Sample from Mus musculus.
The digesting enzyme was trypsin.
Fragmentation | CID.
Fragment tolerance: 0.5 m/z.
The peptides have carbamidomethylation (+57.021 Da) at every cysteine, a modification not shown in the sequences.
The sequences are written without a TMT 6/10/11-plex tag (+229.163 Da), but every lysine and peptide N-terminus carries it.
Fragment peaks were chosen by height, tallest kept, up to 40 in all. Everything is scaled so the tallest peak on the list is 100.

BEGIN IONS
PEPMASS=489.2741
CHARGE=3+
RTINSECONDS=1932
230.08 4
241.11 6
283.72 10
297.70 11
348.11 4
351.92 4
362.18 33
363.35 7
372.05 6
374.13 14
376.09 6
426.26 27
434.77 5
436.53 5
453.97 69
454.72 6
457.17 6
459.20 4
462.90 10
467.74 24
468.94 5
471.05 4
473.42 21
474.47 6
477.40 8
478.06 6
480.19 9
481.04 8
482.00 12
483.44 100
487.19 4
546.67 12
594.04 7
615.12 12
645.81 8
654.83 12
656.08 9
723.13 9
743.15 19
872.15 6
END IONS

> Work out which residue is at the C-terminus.
Arginine (R)

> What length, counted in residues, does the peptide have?
The peptide is 10 residues long.

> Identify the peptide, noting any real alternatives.
HNLEQQIQAR - 98%

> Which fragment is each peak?
241.11 [b2^2], 297.70 [b3^2], 362.18 [b4^2], 372.05 [y6^2], 374.13 [y3], 426.26 [b5^2], 436.53 [y7^2], 483.44 [parent-18^3], 487.19 [y4], 546.67 [b7^2], 594.04 [b3], 615.12 [y5], 723.13 [b4], 743.15 [y6], 872.15 [y7]